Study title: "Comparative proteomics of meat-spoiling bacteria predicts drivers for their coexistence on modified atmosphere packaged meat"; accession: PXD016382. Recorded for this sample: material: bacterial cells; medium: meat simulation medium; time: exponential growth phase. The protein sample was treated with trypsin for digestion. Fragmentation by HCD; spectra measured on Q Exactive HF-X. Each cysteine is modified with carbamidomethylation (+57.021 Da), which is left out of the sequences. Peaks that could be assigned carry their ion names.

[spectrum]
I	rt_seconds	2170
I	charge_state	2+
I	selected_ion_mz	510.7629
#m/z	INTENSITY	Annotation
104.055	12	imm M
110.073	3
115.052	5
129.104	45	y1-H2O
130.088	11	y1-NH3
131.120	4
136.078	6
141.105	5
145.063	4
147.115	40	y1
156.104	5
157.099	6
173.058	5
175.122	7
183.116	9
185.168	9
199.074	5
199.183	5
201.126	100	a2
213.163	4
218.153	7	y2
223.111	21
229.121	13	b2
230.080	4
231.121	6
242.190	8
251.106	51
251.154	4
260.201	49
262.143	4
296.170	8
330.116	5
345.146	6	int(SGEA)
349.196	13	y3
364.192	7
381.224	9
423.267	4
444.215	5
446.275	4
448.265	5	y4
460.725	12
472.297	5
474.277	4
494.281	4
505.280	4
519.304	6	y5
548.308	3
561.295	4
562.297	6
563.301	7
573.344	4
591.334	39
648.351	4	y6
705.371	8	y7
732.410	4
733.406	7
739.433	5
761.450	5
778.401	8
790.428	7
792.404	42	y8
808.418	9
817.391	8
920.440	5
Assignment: DISGEAVMAK, probability 0.99
PTMs: none
Elemental formula: C42H73N11O16S
Calculated monoisotopic mass: 1019.4957 Da
Mass error: +15.2 ppm
Share of listed intensity explained: 43%
Backbone bonds with an ion: 8 of 9
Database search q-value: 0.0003
Measured neutral mass: 1019.511 Da
Stretches of unproven order: D1-I2